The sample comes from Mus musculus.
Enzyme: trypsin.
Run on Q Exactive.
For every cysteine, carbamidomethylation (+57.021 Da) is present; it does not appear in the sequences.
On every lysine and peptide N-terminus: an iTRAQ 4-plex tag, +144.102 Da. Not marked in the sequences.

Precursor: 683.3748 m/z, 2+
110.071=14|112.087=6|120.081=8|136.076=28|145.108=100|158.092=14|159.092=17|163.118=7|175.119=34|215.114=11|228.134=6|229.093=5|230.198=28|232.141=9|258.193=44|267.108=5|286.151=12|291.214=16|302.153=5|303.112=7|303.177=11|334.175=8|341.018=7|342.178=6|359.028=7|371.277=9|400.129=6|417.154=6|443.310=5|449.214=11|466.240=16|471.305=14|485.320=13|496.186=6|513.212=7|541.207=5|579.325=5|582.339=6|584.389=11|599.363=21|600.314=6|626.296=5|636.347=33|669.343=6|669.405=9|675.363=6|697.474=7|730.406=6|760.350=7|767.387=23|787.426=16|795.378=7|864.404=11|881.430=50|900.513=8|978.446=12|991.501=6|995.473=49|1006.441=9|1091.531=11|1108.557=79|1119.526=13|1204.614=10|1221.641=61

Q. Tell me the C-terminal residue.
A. Arginine (R).

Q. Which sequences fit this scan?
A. ILNNMGLYAGR, probability 99%

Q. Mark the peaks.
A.
tag ion 145.108
y10 1108.557
y8 881.430
y9 995.473
b1 258.193
y1 175.119
y6 636.347
imm Y 136.076
a1 230.198
y7 767.387
b4 599.363
b6 787.426
y4 466.240
y1-NH3 158.092
b3 485.320
y3-NH3 286.151
y9-NH3 978.446
y2-NH3 215.114
y10-NH3 1091.531
y3 303.177
y8-NH3 864.404
y4-NH3 449.214
y2 232.141
b2 371.277
int(GLY) 334.175
b7 900.513
int(NMG) 303.112
int(LN) 228.134
b5 730.406
b4-NH3 582.339
imm R-NH3 112.087
int(LNN) 342.178
int(NNMG) 417.154
int(NN) 229.093
int(MGL) 302.153
y5 579.325

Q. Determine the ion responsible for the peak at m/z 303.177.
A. The peak at m/z 303.177 belongs to y3, i.e. the last 3 residues (AGR), charge 1+.

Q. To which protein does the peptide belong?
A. 1700080O16Rik protein (Magea14, Q9D9G4), residues 192 to 202.

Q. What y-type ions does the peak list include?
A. y1, y2, y3, y4, y5, y6, y7, y8, y9 and y10.

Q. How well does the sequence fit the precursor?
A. Calc. m/z 683.3751, error -0.4 ppm.